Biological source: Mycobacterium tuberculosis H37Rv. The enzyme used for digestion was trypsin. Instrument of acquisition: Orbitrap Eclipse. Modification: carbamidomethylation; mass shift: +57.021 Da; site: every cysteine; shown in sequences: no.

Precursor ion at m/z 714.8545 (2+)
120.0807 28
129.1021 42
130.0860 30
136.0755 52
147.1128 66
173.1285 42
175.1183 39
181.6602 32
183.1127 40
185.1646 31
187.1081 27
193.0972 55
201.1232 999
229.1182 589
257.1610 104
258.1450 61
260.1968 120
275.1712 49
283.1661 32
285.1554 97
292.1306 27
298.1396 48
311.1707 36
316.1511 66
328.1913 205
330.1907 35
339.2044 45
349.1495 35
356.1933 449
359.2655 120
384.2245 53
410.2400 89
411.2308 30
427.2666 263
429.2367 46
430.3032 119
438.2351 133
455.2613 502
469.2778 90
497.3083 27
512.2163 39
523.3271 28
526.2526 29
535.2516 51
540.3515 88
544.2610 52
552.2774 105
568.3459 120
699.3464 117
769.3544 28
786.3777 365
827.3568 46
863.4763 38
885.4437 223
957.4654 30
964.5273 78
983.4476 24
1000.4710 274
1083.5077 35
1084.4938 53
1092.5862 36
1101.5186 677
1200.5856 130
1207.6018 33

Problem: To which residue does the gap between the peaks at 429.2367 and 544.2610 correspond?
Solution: The match is aspartate (D): gap 115.0243, residue mass 115.0269.

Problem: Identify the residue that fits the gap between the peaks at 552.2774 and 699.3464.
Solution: Gap 147.0690: phenylalanine (F), residue mass 147.0684.

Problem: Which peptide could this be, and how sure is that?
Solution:
#1 DLVTDVSFNYQK (99%)

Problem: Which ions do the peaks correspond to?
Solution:
  120.08 imm. F
  129.10 y1-H2O
  130.09 y1-NH3
  136.08 imm. Y
  147.11 y1
  187.11 internal VS
  201.12 a2
  229.12 b2
  257.16 y2-H2O
  258.15 y2-NH3
  275.17 y2
  292.13 internal YQ
  298.14 internal VTD-H2O
  316.15 internal VTD
  349.15 internal SFN
  429.24 b4
  438.24 y3
  512.22 internal SFNY
  526.25 b5-H2O
  535.25 y4-NH3
  544.26 b5
  552.28 y4
  699.35 y5
  769.35 y6-NH3
  786.38 y6
  885.44 y7
  983.45 y8-NH3
  1000.47 y8
  1083.51 y9-H2O
  1084.49 y9-NH3
  1101.52 y9
  1200.59 y10